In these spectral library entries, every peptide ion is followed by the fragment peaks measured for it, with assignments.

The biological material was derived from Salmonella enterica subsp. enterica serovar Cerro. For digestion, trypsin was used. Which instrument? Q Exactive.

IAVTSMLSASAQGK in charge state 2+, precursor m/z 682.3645
101.071 26 imm Q
102.055 14
103.039 11
104.053 18 imm M
110.072 39
120.081 44
129.102 38 y1-18
130.086 12 y1-17
133.086 16
136.076 39
143.118 33
147.113 19 y1
155.082 8
157.134 47 a2
159.076 11
159.092 8
171.113 30
173.128 38
175.119 33
183.113 8
185.129 100 b2
187.072 8
187.144 13
197.128 12
199.180 10
200.103 8
201.123 49
204.134 20 y2
215.139 24
217.083 8
217.137 9
219.150 15
232.140 7
239.176 9
243.135 11
245.131 8
270.145 8
272.161 8 int AVT
283.141 8
284.196 16 b3
314.209 13
315.166 9 y3-17
332.194 14 y3
341.182 8
403.231 14 y4
474.268 9
490.263 20 y5
561.299 18 y6
611.326 7
648.330 45 y7
705.383 9
725.394 24
761.417 36 y8
762.411 9
820.416 19
844.461 11
848.455 10
892.456 17 y9
909.502 8
919.476 15
979.487 25 y10
1050.510 8
1080.536 31 y11
1179.592 9
ID confidence: almost certain

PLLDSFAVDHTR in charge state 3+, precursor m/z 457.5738
102.055 3
110.071 23 imm H
115.087 10
120.081 100 imm F
129.102 14
141.102 4
143.082 5
143.118 10
147.113 14
155.081 3
157.134 9
158.092 6 y1-17
159.092 16
173.092 5
175.119 26 y1
183.113 11
183.149 86 a2
187.144 4
199.180 29 int LL-28
201.087 11
201.124 16 int LD-28
207.114 20 y3^2+
211.144 54 b2
227.175 9 int LL
229.118 24 int LD
232.140 9
256.166 3
268.107 4
272.177 5
276.165 14 y2
285.135 15
298.139 4 int LDS-18
300.165 4
300.195 5
306.146 3 int SFA
314.163 4 y5^2+
316.150 9 int LDS
324.227 13 b3
332.123 9
349.682 9 y6^2+
361.183 12
389.241 5
396.201 5 y3-17
413.225 63 y3
421.169 4 int DSFA
439.256 9 b4
442.278 12
453.268 4
467.232 5
474.266 35
502.319 4
524.245 10 y9^2+
526.282 9 b5
528.253 46 y4
599.377 29
627.321 36 y5
628.337 20 y11-18^2+
629.351 5
660.347 30
698.356 40 y6
773.435 10
845.418 9 y7
932.448 18 y8
1047.476 15 y9
ID confidence: almost certain

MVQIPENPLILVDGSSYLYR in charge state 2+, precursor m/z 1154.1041
175.119 5 y1
183.149 2 int IP-28
197.129 6
199.107 2 int PE-28
201.124 1
203.121 19 a2
211.144 7 int IP
214.155 8 int QI-28
227.103 8 int PE
228.135 10 int VQ
231.116 20 b2
242.150 7 int QI
244.130 2
244.165 2
245.131 4
248.143 1
300.191 2
314.152 8
324.228 3 int PLI
325.189 2 int NPL
332.163 2
341.145 21 int PEN
359.174 100 b3
369.210 2
427.240 8
441.232 2
444.264 6 a4
454.232 2 int IPEN
472.254 8 b4
523.282 2
534.251 2
551.279 8 int PENPL
564.305 4
565.255 2
585.278 2
647.343 3
664.364 7 int PENPLI
701.361 2 y5
711.353 3
777.448 3
788.394 2 y6
812.414 2
845.414 46 y7
877.520 2
882.421 4
960.441 15 y8
1022.506 2
1059.507 17 y9
1132.649 2
1172.594 35 y10
1285.671 10 y11
1305.661 2
1306.650 5
1495.814 32 y13
1609.879 9
1614.826 2
1738.914 5 y15
1762.835 8
1763.855 15
1817.913 4
1818.942 2 y16-17
1835.955 92 y16
1949.022 3 y17
1950.049 3
ID confidence: almost certain

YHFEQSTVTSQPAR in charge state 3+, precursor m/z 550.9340
120.082 2 imm F
125.071 2
136.075 8 imm Y
141.102 2 int PA-28
143.082 2
143.118 14
153.066 2
166.061 3
169.098 2 int PA
171.076 4 int ST-18
171.113 14
173.129 5
175.119 23 y1
181.061 2
186.123 3
189.087 5 int ST
198.088 2 int QS-18
201.087 4
216.097 4 int QS
224.139 2
242.150 4
246.156 3 y2
249.125 2 int FE-28
273.134 5 a2
275.720 2
277.118 3 int FE
284.103 11
285.135 3 int HF
301.130 41 b2
326.182 23 y3-17
343.208 54 y3
388.165 3
405.175 3 int FEQ
415.185 3
448.197 20 b3
453.259 5 y4-18
454.242 8 y4-17
471.264 16 y4
472.276 3
496.250 4
558.300 48 y5
560.296 3
577.242 14 b4
594.263 5
615.317 4
659.346 100 y6
677.297 3
705.300 17 b5
730.351 10
758.416 21 y7
774.322 11 b6-18
793.343 3
857.356 10
858.356 11
859.399 10
875.369 13 b7-18
876.366 14 b7-18 M+1
893.377 3 b7
894.391 4
930.434 20
ID confidence: almost certain

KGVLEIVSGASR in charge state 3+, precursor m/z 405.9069
86.097 67 imm L/I
87.056 2
88.040 2
101.071 2
102.055 6 imm E
104.053 2
110.072 5
112.087 4 imm R-17
113.071 3
115.087 3
116.071 2
117.066 3 int SG-28
120.081 34
129.102 11
130.061 3
136.076 5
145.060 8 int SG
158.092 10 y1-17
159.113 3 int VS-28
170.060 3
171.077 2
175.119 27 y1
185.165 3
187.108 4 int VS
197.165 4
213.123 2
215.139 2 int LE-28
216.097 5 int SGA
235.108 2
239.125 4 y5^2+
243.134 5 int LE
245.124 11 y2-17
262.151 8 y2
270.181 3 int GVL
274.187 10
285.192 8 b3
324.145 4
333.188 11 y3
342.199 2
368.229 3
373.182 3 y4-17
390.209 38 y4
395.182 3
396.226 5
398.277 11 b4
399.223 4 int GVLE
401.214 5
421.255 3
459.230 6 y5-18
460.216 4 y5-17
477.241 100 y5
499.259 3
499.324 3 a5
509.307 6 b5-18
510.303 3
527.318 34 b5
548.284 3
558.298 4 y6-18
576.311 16 y6
612.411 9 a6
622.391 2 b6-18
640.402 38 b6
663.307 2
739.473 4 b7
ID confidence: almost certain